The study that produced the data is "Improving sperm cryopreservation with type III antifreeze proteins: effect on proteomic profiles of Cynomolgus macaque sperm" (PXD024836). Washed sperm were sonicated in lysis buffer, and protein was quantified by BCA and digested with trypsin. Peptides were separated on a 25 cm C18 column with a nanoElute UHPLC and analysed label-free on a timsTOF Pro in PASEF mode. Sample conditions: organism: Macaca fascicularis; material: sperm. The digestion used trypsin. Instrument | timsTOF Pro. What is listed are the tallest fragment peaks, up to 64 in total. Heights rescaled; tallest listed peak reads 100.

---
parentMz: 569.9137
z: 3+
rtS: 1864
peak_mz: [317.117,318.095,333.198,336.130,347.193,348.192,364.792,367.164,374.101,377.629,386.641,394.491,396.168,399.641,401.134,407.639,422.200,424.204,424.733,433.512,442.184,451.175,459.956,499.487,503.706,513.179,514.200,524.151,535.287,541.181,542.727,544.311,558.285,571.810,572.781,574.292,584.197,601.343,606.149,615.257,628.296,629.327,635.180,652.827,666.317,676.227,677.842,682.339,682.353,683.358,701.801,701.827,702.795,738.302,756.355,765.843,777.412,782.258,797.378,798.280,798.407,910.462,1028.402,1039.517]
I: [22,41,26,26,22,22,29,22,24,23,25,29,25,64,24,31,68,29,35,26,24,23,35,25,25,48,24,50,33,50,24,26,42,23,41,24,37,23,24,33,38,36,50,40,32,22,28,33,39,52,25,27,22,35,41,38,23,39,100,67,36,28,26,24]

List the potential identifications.
C(cam)QDHQELDFISGMK (99%)

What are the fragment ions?
399.641 -> b(6)++, 422.200 -> y(4)+, 524.151 -> b(4)-NH3+, 535.287 -> y(5)+, 541.181 -> b(4)+, 682.353 -> y(6)+, 701.801 -> y(12)-NH3++, 765.843 -> y(13)-NH3++, 797.378 -> y(7)+, 798.280 -> b(6)+, 910.462 -> y(8)+, 1039.517 -> y(9)+

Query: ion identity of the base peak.
At m/z 797.378: y(7)+, corresponding to the last 7 residues (DFISGMK), charge 1+.

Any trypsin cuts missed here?
There are none.